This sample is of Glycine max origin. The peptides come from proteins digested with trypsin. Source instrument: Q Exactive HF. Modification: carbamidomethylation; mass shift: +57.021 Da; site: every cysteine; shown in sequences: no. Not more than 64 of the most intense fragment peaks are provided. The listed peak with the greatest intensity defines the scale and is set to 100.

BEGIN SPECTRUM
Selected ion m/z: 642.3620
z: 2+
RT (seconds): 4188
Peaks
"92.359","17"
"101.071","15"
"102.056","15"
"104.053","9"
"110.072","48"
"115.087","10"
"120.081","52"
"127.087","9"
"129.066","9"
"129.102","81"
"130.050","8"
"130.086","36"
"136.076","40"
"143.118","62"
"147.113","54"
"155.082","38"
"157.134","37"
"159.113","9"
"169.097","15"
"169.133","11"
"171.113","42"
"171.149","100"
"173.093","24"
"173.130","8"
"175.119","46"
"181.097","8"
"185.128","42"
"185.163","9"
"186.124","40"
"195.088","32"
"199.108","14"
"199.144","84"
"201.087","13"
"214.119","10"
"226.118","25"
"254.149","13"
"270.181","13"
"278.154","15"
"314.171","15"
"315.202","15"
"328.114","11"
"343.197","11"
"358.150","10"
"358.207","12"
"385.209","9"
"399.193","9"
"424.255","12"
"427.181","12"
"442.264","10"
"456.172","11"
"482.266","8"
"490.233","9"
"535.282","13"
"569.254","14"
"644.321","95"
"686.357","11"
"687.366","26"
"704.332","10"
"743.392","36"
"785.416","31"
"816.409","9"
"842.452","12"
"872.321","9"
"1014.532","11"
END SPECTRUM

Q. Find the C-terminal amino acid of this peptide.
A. K = lysine.

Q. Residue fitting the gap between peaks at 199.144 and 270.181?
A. They sit 71.037 apart, and that matches alanine (A) (residue mass 71.037).

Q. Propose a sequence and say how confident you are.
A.
1) VVATAVVPDDVAK (99%)

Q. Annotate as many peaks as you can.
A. 171.149 -> a2, 644.321 -> y6, 199.144 -> b2, 129.102 -> y1-H2O, 147.113 -> y1, 130.086 -> y1-NH3, 743.392 -> y7, 270.181 -> b3, 424.255 -> b5-H2O, 427.181 -> internal VPDD, 842.452 -> y8, 328.114 -> internal PDD, 343.197 -> internal VATA, 1014.532 -> y10, 442.264 -> b5

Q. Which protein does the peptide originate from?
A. Molybdopterin biosynthesis protein CNX1 (GLYMA_02G272700, I1JIP1), residues 493 to 505; the same sequence is also encoded elsewhere (other genes: 1).